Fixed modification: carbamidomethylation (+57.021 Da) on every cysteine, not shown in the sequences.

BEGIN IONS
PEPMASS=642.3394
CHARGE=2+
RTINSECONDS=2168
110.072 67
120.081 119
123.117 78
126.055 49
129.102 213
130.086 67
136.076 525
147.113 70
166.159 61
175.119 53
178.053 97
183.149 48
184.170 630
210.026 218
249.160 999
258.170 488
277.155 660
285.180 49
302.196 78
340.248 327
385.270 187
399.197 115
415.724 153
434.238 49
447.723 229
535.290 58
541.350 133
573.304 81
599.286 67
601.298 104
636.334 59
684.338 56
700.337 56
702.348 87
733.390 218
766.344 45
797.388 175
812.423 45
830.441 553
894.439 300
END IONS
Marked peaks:
  147.113 y1 +K
  599.286 y5
  700.337 y6 +T
  797.388 y7 +P
  399.197 y7 2+
  894.439 y8 +P
  447.723 y8 2+
  277.155 b2 +YL
  129.102 y1-H2O
  130.086 y1-NH3
  434.238 y4-CH4SO
  535.290 y5-CH4SO
  636.334 y6-CH4SO
  733.390 y7-CH4SO
  830.441 y8-CH4SO
  415.724 y8-CH4SO 2+
  249.160 a2
  601.298 internal PPTTGF
  120.081 imm. F
  136.076 imm. Y
Possible sequences:
- YLIPPTTGFM[+15.9949]K: near certain
PTMs: oxidation on M10 | Molecular formula: C61H94N12O16S | Theoretical neutral mass: 1282.6631 Da | Mass error: +0.9 ppm | Explained intensity: 62% | Backbone bonds with an ion: 6 of 10 | Organism: Homo sapiens | Stretches of unproven order: Y1-L2, T7-M10

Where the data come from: Organism(s): Homo sapiens. Experimental condition: material: ejaculated spermatozoa. The digestion used trypsin. For these spectra the fragmentation method was HCD.